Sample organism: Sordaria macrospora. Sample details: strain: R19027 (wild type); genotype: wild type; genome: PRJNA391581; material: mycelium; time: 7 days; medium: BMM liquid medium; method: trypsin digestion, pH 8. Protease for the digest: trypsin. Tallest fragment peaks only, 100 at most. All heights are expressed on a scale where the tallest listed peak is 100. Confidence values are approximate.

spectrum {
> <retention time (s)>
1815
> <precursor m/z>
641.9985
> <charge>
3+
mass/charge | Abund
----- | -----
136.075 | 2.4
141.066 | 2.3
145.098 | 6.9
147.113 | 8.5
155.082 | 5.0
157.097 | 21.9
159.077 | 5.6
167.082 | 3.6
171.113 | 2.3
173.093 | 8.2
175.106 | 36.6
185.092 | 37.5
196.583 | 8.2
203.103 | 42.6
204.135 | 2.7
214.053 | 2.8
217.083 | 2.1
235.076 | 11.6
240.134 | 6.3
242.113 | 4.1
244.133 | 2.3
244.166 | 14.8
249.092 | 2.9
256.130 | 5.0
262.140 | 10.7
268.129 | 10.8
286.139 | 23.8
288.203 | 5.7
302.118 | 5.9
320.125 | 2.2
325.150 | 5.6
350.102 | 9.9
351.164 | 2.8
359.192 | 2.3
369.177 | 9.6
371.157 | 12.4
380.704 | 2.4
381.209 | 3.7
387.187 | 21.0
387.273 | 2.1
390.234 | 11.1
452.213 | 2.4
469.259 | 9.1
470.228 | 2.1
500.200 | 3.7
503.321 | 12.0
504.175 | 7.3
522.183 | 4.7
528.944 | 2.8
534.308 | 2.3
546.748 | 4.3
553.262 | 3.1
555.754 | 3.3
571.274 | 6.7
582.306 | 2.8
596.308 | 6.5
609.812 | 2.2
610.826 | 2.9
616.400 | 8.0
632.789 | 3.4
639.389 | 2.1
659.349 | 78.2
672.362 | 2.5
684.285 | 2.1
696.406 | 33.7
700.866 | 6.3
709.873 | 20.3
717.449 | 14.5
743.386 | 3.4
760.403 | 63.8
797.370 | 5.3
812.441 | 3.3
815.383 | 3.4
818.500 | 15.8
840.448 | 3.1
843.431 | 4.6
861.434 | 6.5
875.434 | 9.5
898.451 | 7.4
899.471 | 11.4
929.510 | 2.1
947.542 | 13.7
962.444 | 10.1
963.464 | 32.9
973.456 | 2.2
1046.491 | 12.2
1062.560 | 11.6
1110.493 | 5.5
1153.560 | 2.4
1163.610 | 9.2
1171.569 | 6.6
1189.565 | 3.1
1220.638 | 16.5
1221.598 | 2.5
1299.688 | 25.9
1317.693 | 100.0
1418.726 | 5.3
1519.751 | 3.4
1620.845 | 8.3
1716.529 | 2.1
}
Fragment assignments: 147.113 y1 +K; 262.140 y2 +D; 390.234 y3 +K; 503.321 y4 +L; 616.400 y5 +L; 717.449 y6 +T; 818.500 y7 +T; 947.542 y8 +E; 1062.560 y9 +D; 1163.610 y10 +T; 582.306 y10++; 1220.638 y11 +G; 610.826 y11++; 1317.693 y12 +P; 659.349 y12++; 1418.726 y13 +T; 709.873 y13++; 760.403 y14++ +T; 1620.845 y15 +T; 861.434 y16++ +T; 203.103 b2 +TT; 244.133 y2-H2O; 1299.688 y12-H2O; 700.866 y13-H2O++; 185.092 b2-H2O; 286.139 b3-H2O; 387.187 b4-H2O; 175.106 a2; 141.066 int GT-H2O; 155.082 int PG; 159.077 int GT; 217.083 int TD; 256.130 int TPG; 371.157 int PGTD; 500.200 int PGTDE
Call: TTTTTTPGTDETTLLKDK
P(correct): 0.99
Also possible: none
Elemental formula: C80H138N20O34
Calculated monoisotopic mass: 1922.9684 Da
Precursor mass error: +2.7 ppm
Explained intensity: 62%
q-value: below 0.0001
Precursor neutral mass: 1922.974 Da
Another precursor seems to contribute: ATM(+15.99)SDPEM(+15.99)VLR, 2+, precursor 641.29. Ions: 173.093 b2; 288.203 y2; 320.125 b3; 387.273 y3; 522.183 b5; 534.308 y4; 875.434 y7